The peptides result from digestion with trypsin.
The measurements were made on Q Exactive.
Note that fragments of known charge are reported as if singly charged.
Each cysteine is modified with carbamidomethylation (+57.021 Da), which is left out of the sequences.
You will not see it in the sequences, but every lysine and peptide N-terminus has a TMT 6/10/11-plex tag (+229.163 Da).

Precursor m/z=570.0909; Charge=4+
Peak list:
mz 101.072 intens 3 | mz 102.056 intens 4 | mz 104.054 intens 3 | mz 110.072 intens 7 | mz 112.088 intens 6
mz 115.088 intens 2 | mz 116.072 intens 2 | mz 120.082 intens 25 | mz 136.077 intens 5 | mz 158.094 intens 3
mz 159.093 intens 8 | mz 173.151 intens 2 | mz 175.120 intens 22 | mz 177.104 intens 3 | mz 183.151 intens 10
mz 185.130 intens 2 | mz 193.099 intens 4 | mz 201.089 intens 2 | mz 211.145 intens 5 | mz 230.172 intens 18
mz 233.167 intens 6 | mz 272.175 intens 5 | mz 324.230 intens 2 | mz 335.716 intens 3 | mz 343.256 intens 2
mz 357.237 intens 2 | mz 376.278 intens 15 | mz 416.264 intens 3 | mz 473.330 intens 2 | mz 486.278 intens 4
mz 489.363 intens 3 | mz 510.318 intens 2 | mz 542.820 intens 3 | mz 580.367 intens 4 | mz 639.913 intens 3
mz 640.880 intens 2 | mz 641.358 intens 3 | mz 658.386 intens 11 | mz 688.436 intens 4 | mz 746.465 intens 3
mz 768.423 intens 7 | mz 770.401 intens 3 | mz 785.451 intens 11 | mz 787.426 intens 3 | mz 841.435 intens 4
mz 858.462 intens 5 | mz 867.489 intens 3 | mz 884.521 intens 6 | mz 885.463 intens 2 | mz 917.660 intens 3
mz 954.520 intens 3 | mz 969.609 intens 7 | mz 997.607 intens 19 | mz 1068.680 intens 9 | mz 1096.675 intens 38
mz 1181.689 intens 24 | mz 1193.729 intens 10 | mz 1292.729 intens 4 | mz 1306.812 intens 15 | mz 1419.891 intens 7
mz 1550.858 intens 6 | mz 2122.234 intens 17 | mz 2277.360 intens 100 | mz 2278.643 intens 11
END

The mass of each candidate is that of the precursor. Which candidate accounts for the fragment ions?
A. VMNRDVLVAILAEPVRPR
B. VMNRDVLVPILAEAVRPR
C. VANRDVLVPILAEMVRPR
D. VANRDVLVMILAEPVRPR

Chosen: C (VANRDVLVPILAEMVRPR). b and y ions matched to peaks: 2 for A, 2 for B, 17 for C and 9 for D.

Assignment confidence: 0.99
Assigned peaks: 102.06 imm. E, 104.05 imm. M, 112.09 imm. R-NH3, 158.09 y1-NH3, 175.12 y1, 183.15 internal-PI-CO, 185.13 internal-LA, 201.09 internal-AE, 211.15 internal-PI, 230.17 cleaved tag, 272.18 y2, 324.23 internal-PIL, 335.72 b4^2, 486.28 y8^2, 510.32 y4-NH3, 542.82 y9^2, 640.88 y11^2, 641.36 y5-NH3, 658.39 y5, 768.42 b5-NH3, 770.40 y6-NH3, 785.45 b5, 787.43 y6, 841.44 y7-NH3, 858.46 y7, 867.49 b6-NH3, 884.52 b6, 954.52 y8-NH3, 969.61 a7, 997.61 b7, 1068.68 a8, 1096.68 b8, 1181.69 y10, 1193.73 b9, 1306.81 b10, 1419.89 b11, 2277.36 p